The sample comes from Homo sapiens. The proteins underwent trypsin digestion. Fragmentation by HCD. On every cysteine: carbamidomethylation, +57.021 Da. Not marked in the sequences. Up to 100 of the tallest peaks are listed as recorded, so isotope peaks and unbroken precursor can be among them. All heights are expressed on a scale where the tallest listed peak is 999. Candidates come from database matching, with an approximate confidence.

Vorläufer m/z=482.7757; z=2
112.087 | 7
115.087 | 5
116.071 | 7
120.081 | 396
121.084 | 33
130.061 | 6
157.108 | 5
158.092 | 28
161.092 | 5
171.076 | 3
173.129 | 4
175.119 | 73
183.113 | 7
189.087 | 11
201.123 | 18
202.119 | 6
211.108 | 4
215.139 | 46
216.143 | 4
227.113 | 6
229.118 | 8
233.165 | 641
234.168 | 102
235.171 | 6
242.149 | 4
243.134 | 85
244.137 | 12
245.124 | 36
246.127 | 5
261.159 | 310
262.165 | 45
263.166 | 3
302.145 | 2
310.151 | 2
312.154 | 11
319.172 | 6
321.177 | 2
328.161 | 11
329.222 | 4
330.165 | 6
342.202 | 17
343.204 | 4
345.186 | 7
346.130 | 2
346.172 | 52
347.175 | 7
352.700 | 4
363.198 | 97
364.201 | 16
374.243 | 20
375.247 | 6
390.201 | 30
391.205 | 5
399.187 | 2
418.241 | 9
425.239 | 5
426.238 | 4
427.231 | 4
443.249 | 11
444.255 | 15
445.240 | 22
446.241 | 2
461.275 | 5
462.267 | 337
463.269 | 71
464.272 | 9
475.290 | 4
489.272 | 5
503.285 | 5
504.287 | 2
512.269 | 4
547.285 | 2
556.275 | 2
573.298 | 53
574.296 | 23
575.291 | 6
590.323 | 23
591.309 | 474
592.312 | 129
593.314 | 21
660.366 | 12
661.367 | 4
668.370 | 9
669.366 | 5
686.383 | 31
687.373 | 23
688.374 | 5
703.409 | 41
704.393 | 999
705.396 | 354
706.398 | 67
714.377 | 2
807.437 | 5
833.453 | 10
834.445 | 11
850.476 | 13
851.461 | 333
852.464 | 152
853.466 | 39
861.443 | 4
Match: IFLQ[Deamidated]VTSR (confidence 99%)
Calculated monoisotopic mass: 963.5389 Da
Precursor error: -2.2 ppm
Share of listed intensity explained: 96%
Bonds covered: 7 of 7
Source protein: Tubulin-specific chaperone C (TBCC, Q15814)
Measured neutral mass: 963.537 Da
Stretches of unproven order: none
Interpreted peaks: 175.119: y1 +R, 363.198: y3 +TS, 462.267: y4 +V, 591.309: y5 +Q[Deamidated], 704.393: y6 +L, 352.700: y6^2+, 851.461: y7 +F, 261.159: b2 +IF, 374.243: b3 +L, 503.285: b4 +Q[Deamidated], 703.409: b6 +VT, 157.108: y1-H2O, 158.092: y1-NH3, 245.124: y2-NH3, 345.186: y3-H2O, 346.172: y3-NH3, 444.255: y4-H2O, 445.240: y4-NH3, 573.298: y5-H2O, 687.373: y6-NH3, 833.453: y7-H2O, 233.165: a2, 475.290: a4, 161.092: int(TS-CO), 171.076: int(TS-H2O), 173.129: int(VT-CO), 183.113: int(VT-H2O), 189.087: int(TS), 201.123: int(VT), 215.139: int(LQ[Deamidated]-CO), 229.118: int(Q[Deamidated]V), 243.134: int(LQ[Deamidated]), 312.154: int(Q[Deamidated]VT-H2O), 330.165: int(Q[Deamidated]VT), 342.202: int(LQ[Deamidated]V), 390.201: int(FLQ[Deamidated]), 443.249: int(LQ[Deamidated]VT), 489.272: int(FLQ[Deamidated]V), 112.087: imm(R-NH3), 120.081: imm(F), 121.084: imm(F) isotope, 216.143: int(LQ[Deamidated]-CO) isotope, 234.168: a2 isotope, 235.171: a2 2nd isotope, 244.137: int(LQ[Deamidated]) isotope, 246.127: y2-NH3 isotope, 262.165: b2 isotope, 263.166: b2 2nd isotope, 343.204: int(LQ[Deamidated]V) isotope, 347.175: y3-NH3 isotope, 364.201: y3 isotope, 375.247: b3 isotope, 391.205: int(FLQ[Deamidated]) isotope, 446.241: y4-NH3 isotope, 463.269: y4 isotope, 464.272: y4 2nd isotope, 504.287: b4 isotope, 592.312: y5 isotope, 593.314: y5 2nd isotope, 688.374: y6-NH3 isotope, 705.396: y6 isotope, 706.398: y6 2nd isotope, 852.464: y7 isotope, 853.466: y7 2nd isotope